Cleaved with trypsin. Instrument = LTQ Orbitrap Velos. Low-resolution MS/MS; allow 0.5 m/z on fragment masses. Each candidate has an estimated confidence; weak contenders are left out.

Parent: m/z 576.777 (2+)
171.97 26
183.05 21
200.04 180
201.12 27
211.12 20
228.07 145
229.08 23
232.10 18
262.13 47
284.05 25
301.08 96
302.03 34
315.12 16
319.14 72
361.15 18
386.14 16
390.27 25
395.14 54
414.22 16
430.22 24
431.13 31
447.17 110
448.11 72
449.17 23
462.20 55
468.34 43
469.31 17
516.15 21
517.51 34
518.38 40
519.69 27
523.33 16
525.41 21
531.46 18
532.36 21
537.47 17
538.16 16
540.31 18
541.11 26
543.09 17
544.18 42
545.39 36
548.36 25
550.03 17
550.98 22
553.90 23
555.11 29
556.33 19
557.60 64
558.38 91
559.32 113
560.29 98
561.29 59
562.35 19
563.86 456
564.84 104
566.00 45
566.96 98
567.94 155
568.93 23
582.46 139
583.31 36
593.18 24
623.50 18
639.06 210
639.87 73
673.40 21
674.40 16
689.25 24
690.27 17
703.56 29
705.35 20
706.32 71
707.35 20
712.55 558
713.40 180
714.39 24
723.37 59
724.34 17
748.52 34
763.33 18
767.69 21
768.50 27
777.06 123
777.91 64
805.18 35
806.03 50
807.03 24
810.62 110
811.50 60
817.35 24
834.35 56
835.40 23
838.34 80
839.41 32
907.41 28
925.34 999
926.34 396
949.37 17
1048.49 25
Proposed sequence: NISDYLGAN(deam)GK
Probability correct: 98%
Other possibilities: none
Modified residues: deamidation on N9
Molecular formula: C49H77N13O19
Intensity explained: 39%
Cleavages seen: 8 of 10
Neutral mass: 1151.539 Da
Order not fixed by the main ion series: N1-I2, G10-K11
Ion assignments:
* 319.14 = y_3
* 390.27 = y_4
* 447.17 = y_5
* 560.29 = y_6
* 723.37 = y_7
* 838.34 = y_8
* 925.34 = y_9
* 228.07 = b_2
* 593.18 = b_5
* 763.33 = b_7
* 834.35 = b_8
* 949.37 = b_9
* 301.08 = y_3-H2O
* 907.41 = y_9-H2O
* 689.25 = b_6-NH3
* 817.35 = b_8-NH3
* 200.04 = a_2
* 567.94 = precursor-H2O 2+
* 724.34 = y_7 13C
* 835.40 = b_8 13C
* 839.41 = y_8 13C
* 926.34 = y_9 13C